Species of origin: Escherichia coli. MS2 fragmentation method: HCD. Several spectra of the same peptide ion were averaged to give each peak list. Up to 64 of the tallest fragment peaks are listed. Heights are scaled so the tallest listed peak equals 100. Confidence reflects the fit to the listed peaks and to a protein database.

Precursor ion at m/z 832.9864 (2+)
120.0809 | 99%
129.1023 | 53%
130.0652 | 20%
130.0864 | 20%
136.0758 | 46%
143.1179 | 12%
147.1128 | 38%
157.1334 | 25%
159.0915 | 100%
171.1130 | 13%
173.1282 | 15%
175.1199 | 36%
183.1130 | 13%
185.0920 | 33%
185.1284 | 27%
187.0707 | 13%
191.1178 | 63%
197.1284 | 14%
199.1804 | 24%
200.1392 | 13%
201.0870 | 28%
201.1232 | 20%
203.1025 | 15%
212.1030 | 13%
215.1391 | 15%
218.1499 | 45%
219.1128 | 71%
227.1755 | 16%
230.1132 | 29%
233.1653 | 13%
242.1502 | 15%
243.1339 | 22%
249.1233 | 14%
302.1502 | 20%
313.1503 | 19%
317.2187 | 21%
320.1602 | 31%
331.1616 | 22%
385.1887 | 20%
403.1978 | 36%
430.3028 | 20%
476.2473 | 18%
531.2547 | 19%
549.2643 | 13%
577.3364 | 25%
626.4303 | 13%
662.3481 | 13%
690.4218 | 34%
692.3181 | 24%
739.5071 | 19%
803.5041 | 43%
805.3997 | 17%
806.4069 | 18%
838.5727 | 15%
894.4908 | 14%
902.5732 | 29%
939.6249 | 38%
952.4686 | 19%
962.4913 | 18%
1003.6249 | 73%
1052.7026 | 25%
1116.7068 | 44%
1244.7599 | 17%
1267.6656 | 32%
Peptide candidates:
  AFTTQLTVLLM[Oxidation]LVAK (0.99)
Modifications: oxidation on M11
Theoretical neutral mass: 1663.9583 Da
Intensity explained: 70%
Protein match: Glutamine--fructose-6-phosphate aminotransferase [isomerizing] (glmS, P17169)
Position in protein: 405-419
Taxon: Escherichia coli
Annotation:
120.0809 | 99% = imm F
129.1023 | 53% = y1-H2O
130.0652 | 20% = unknown
130.0864 | 20% = y1-NH3
136.0758 | 46% = unknown
143.1179 | 12% = internal VA-CO
147.1128 | 38% = y1
157.1334 | 25% = unknown
159.0915 | 100% = unknown
171.1130 | 13% = internal VA
173.1282 | 15% = unknown
175.1199 | 36% = unknown
183.1130 | 13% = unknown
185.0920 | 33% = internal TT-H2O
185.1284 | 27% = unknown
187.0707 | 13% = unknown
191.1178 | 63% = a2
197.1284 | 14% = internal LT-H2O
199.1804 | 24% = internal LL-CO
200.1392 | 13% = y2-H2O
201.0870 | 28% = unknown
201.1232 | 20% = y2-NH3
203.1025 | 15% = internal TT
212.1030 | 13% = internal TQ-H2O
215.1391 | 15% = internal LT
218.1499 | 45% = y2
219.1128 | 71% = b2
227.1755 | 16% = internal LL
230.1132 | 29% = internal TQ
233.1653 | 13% = unknown
242.1502 | 15% = internal QL
243.1339 | 22% = unknown
249.1233 | 14% = internal FT
302.1502 | 20% = b3-H2O
313.1503 | 19% = internal TTQ-H2O
317.2187 | 21% = y3
320.1602 | 31% = b3
331.1616 | 22% = internal TTQ
385.1887 | 20% = unknown
403.1978 | 36% = b4-H2O
430.3028 | 20% = y4
476.2473 | 18% = unknown
531.2547 | 19% = b5-H2O
549.2643 | 13% = b5
577.3364 | 25% = y5
626.4303 | 13% = y6-CH4SO
662.3481 | 13% = b6
690.4218 | 34% = y6
692.3181 | 24% = unknown
739.5071 | 19% = y7-CH4SO
803.5041 | 43% = y7
805.3997 | 17% = unknown
806.4069 | 18% = unknown
838.5727 | 15% = y8-CH4SO
894.4908 | 14% = unknown
902.5732 | 29% = y8
939.6249 | 38% = y9-CH4SO
952.4686 | 19% = unknown
962.4913 | 18% = unknown
1003.6249 | 73% = y9
1052.7026 | 25% = y10-CH4SO
1116.7068 | 44% = y10
1244.7599 | 17% = y11
1267.6656 | 32% = unknown